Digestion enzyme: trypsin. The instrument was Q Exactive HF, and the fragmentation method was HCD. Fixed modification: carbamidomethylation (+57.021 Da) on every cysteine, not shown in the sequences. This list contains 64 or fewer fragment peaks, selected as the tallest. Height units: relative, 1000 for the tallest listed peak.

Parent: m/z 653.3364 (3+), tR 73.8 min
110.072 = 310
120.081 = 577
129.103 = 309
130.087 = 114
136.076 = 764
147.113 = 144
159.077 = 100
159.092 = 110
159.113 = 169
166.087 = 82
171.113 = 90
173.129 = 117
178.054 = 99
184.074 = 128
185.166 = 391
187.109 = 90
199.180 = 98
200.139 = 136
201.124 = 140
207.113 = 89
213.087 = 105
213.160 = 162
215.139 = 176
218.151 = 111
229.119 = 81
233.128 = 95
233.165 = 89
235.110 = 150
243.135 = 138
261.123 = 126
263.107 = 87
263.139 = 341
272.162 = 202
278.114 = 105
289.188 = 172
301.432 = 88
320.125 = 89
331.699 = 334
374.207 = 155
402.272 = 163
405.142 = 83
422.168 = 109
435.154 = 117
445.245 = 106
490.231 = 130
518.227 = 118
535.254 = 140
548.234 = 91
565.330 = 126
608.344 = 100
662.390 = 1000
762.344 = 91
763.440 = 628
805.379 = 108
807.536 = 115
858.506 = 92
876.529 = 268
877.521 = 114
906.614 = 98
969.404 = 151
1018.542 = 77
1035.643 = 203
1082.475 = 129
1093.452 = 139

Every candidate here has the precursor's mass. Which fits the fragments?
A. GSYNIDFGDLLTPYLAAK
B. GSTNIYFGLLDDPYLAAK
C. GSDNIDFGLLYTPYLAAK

Option A.

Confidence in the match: secure, 99%
Fragment ions: {"662.39": "y(6)", "136.08": "imm. Y", "763.44": "y(7)", "120.08": "imm. F", "331.70": "y(6)++", "129.10": "y(1)-H2O", "876.53": "y(8)", "272.16": "y(3)-NH3", "215.14": "int LT", "289.19": "y(3)", "402.27": "y(4)", "374.21": "int PYL", "969.40": "b(9)", "147.11": "y(1)", "201.12": "y(2)-NH3", "535.25": "b(5)", "200.14": "y(2)-H2O", "490.23": "int NIDF", "1082.48": "b(10)", "261.12": "int PY", "565.33": "y(5)", "518.23": "b(5)-NH3", "435.15": "int DFGD", "130.09": "y(1)-NH3", "218.15": "y(2)", "422.17": "b(4)", "445.25": "int PYLA", "278.11": "int YN", "233.13": "int PY-CO", "858.51": "y(8)-H2O", "320.13": "int DFG", "405.14": "b(4)-NH3", "229.12": "int ID"}